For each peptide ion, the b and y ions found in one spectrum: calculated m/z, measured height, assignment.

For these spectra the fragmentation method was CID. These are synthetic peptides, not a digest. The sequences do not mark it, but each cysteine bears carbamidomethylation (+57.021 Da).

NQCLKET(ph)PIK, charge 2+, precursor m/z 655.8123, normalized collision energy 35
[243.109,21] "b2"
[260.197,7] "y2"
[357.250,64] "y3"
[403.139,31] "b3"
[454.746,6] "y7^2+"
[477.691,3] "b7^2+"
[516.224,12] "b4"
[526.218,7] "b8^2+"
[534.762,28] "y8^2+"
[538.264,13] "y4"
[582.760,10] "b9^2+"
[598.791,100] "y9^2+"
[644.318,8] "b5"
[667.306,9] "y5"
[773.361,24] "b6"
[795.401,24] "y6"
[908.485,22] "y7"
[954.375,8] "b7"
[1051.428,18] "b8"
[1068.516,30] "y8"
[1164.512,14] "b9"

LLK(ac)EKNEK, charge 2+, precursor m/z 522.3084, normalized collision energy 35
[227.175,15] "b2"
[263.665,1] "b4^2+"
[276.155,9] "y2"
[324.172,2] "y5^2+"
[327.713,2] "b5^2+"
[384.734,4] "b6^2+"
[390.198,23] "y3"
[397.281,37] "b3"
[409.224,100] "y6^2+"
[449.256,9] "b7^2+"
[465.766,52] "y7^2+"
[526.324,4] "b4"
[647.336,43] "y5"
[654.419,8] "b5"
[768.461,14] "b6"
[817.441,83] "y6"
[897.504,45] "b7"
[930.525,5] "y7"

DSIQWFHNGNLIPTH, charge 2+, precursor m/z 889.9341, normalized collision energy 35
[354.177,41] "y3"
[444.209,1] "b4"
[467.261,6] "y4"
[580.345,2] "y5"
[630.288,1] "b5"
[656.807,2] "b11^2+"
[668.333,2] "y11^2+"
[732.363,6] "y12^2+"
[751.410,3] "y7"
[761.875,3] "b13^2+"
[777.357,1] "b6"
[788.905,5] "y13^2+"
[812.399,3] "b14^2+"
[832.421,21] "y14^2+"
[865.453,9] "y8"
[914.416,6] "b7"
[1002.512,9] "y9"
[1028.458,4] "b8"
[1149.580,6] "y10"
[1199.523,3] "b10"
[1312.607,11] "b11"
[1335.659,5] "y11"
[1425.691,100] "b12"
[1623.791,2] "b14"

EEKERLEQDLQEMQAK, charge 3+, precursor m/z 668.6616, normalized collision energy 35
[218.150,9] "y2"
[258.619,3] "b4^2+"
[259.092,2] "b2"
[346.208,10] "y3"
[367.679,10] "y6^2+"
[387.187,2] "b3"
[424.221,9] "y7^2+"
[457.733,5] "b7^2+"
[477.249,54] "y4"
[481.734,6] "y8^2+"
[516.230,5] "b4"
[521.762,3] "b8^2+"
[545.763,12] "y9^2+"
[579.275,18] "b9^2+"
[606.292,70] "y5"
[610.285,5] "y10^2+"
[635.817,24] "b10^2+"
[666.827,2] "y11^2+"
[699.847,10] "b11^2+"
[734.350,100] "y6"
[744.877,45] "y12^2+"
[764.368,16] "b12^2+"
[809.399,59] "y13^2+"
[829.888,13] "b13^2+"
[847.434,88] "y7"
[873.446,40] "y14^2+"
[893.917,13] "b14^2+"
[914.458,5] "b7"
[929.436,28] "b15^2+"
[962.461,32] "y8"
[1042.516,2] "b8"
[1090.520,16] "y9"
[1157.543,1] "b9"
[1219.562,2] "y10"
[1270.627,2] "b10"

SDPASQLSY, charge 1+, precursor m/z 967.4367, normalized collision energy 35
[371.156,2] "b4"
[458.188,1] "b5"
[510.256,4] "y4"
[586.247,16] "b6"
[597.288,4] "y5"
[699.331,100] "b7"
[765.378,59] "y7"
[786.363,91] "b8"

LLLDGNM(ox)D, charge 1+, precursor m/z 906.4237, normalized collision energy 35
[281.080,15] "y2"
[340.259,4] "b3"
[395.123,10] "y3"
[452.145,61] "y4"
[455.286,8] "b4"
[512.308,4] "b5"
[567.172,48] "y5"
[626.351,26] "b6"
[680.256,100] "y6"
[773.386,31] "b7"
[793.340,12] "y7"

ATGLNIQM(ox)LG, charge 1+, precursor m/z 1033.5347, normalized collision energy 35
[464.217,18] "y4"
[570.325,7] "b6"
[577.301,5] "y5"
[691.344,9] "y6"
[698.383,17] "b7"
[804.428,5] "y7"
[845.419,33] "b8"
[861.450,20] "y8"
[958.503,100] "b9"
[962.498,3] "y9"

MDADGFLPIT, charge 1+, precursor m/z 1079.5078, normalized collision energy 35
[318.112,1] "b3"
[330.202,3] "y3"
[433.139,3] "b4"
[443.286,10] "y4"
[590.355,1] "y5"
[637.229,4] "b6"
[647.376,3] "y6"
[750.313,100] "b7"
[762.403,2] "y7"
[833.440,2] "y8"
[847.365,7] "b8"
[948.467,1] "y9"
[960.450,44] "b9"